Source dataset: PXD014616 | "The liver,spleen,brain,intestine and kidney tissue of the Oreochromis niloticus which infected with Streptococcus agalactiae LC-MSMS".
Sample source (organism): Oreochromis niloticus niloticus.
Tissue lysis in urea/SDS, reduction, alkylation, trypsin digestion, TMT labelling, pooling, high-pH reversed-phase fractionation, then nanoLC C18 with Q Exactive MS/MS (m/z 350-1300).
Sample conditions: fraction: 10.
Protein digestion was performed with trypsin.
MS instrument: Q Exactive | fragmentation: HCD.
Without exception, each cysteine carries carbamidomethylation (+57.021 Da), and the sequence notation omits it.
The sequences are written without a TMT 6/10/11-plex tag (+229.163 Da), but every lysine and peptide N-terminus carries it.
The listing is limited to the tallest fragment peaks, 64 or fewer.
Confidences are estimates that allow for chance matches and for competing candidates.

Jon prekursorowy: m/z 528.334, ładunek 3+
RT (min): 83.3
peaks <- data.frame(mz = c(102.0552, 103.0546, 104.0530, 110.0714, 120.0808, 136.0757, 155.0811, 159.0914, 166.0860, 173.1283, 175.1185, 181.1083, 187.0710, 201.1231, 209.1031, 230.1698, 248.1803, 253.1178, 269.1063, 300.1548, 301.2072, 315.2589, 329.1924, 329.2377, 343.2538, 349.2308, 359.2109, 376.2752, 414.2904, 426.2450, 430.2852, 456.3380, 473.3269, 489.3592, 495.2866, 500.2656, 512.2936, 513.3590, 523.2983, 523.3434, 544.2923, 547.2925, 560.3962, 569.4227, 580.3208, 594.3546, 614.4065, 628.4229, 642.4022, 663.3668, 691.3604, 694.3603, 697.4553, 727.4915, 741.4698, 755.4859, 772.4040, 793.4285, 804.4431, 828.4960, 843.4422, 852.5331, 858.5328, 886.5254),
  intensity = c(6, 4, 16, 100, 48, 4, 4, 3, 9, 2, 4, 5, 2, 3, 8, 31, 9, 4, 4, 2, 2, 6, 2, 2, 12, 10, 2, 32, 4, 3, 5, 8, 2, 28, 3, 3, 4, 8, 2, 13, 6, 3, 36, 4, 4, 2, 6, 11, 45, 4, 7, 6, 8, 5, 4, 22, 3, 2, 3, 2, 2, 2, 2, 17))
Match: IIGEIMHALK
Assignment confidence: 90%
Next best: none found
Chemical formula: C67[13C]8H129N15[15N]2O17S; Calculated monoisotopic mass: 1581.9682 Da; Intensity explained: 68%; Backbone bonds with an ion: 9 of 9; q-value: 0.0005; Source protein: PDZ and LIM domain protein 7 (PDLIM7, A0A669DB89); Taxon: Oreochromis niloticus; Residues the ladder does not order: none
What each peak is: imm. E 102.0552, imm. M 104.0530, imm. H 110.0714, int. HA-CO 181.1083, int. GE 187.0710, int. HA 209.1031, tag ion 230.1698, int. MH 269.1063, int. IGE 300.1548, a1 315.2589, b1 343.2538, y4²⁺ 349.2308, y1 376.2752, b2 456.3380, y2 489.3592, b7²⁺ 512.2936, b3 513.3590, y3 560.3962, a4 614.4065, b4 642.4022, y4 697.4553, a5 727.4915, b5 755.4859, y5 828.4960, a6 858.5328, b6 886.5254